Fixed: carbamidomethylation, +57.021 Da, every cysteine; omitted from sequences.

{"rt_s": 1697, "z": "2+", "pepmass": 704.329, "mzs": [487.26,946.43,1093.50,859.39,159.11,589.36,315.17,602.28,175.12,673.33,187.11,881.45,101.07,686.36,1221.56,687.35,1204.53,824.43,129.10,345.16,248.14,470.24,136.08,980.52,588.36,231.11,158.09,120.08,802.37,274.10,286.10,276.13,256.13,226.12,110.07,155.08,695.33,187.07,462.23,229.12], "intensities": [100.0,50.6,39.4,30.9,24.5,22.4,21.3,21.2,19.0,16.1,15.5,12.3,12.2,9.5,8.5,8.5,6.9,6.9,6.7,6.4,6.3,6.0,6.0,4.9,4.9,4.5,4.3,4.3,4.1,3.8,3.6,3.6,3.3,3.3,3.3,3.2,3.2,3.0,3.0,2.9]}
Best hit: SVQFSGEADPQSR
Conf.: 0.99
Mods: none
Elemental formula: C58H90N18O23
Theoretical neutral mass: 1406.6426 Da
Intensity explained: 79%
Protein match: Uncharacterized protein (TGME49_224700, S8F0H4)
Organism: Toxoplasma gondii
Measured neutral mass: 1406.643 Da
Residues whose order the peaks leave open: S1-V2, P10-S12
Peaks accounted for: y4 (487.26), y9 (946.43), y10 (1093.50), y8 (859.39), a2 (159.11), b3 (315.17), y5 (602.28), y1 (175.12), y6 (673.33), b2 (187.11), Q immonium (101.07), y11 (1221.56), y11-NH3 (1204.53), internal-QF-CO (248.14), y4-NH3 (470.24), y1-NH3 (158.09), F immonium (120.08), y7 (802.37), internal-SGE (274.10), internal-QF (276.13), internal-PQ (226.12), precursor-H2O++ (695.33), internal-GE (187.07), b4 (462.23)

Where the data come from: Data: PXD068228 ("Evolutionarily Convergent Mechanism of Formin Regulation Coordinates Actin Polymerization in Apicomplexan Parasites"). The biological source of the sample is Toxoplasma gondii ME49. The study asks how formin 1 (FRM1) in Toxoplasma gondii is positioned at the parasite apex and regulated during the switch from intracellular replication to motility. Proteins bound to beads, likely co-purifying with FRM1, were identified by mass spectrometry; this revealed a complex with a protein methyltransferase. The sample: strain: ME49; extract: in-gel tryptic digest. The enzyme used for digestion was trypsin. Analysis was carried out on Orbitrap Eclipse.